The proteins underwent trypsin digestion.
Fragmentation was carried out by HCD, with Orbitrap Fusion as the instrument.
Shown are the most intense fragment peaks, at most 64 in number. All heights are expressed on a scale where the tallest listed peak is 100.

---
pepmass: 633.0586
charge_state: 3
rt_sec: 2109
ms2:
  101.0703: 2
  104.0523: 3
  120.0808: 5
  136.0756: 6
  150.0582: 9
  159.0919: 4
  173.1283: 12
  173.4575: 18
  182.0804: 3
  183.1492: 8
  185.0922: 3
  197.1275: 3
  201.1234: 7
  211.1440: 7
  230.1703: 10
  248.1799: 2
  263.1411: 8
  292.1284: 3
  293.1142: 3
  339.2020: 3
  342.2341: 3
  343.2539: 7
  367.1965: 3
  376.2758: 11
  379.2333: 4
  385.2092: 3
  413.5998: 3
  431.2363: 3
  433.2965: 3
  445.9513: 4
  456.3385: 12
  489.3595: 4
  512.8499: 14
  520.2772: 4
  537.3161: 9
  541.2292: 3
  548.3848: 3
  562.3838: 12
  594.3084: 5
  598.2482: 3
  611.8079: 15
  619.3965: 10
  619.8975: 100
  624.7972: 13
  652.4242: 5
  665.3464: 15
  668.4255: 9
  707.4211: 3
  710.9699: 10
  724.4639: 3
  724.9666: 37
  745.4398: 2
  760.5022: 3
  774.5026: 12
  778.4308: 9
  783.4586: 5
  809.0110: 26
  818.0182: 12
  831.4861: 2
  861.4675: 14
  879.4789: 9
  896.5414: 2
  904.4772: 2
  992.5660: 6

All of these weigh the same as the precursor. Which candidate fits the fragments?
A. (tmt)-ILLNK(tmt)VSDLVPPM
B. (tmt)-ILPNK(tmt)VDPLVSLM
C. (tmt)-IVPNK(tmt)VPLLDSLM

Answer: B

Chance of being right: 0.99
Explained peaks:
619.8975,b7++
724.9666,b9++
809.0110,b11-H2O++
512.8499,b5++
562.3838,b6++
173.1283,int. SL-CO
774.5026,b10++
818.0182,b11++
456.3385,b2
230.1703,intact tag
668.4255,b8++
150.0582,y1
263.1411,y2
183.1492,int. LP-CO
201.1234,int. SL
211.1440,int. LP
343.2539,b1
783.4586,int. PNK(tmt)VD
431.2363,y4-H2O
104.0523,immonium M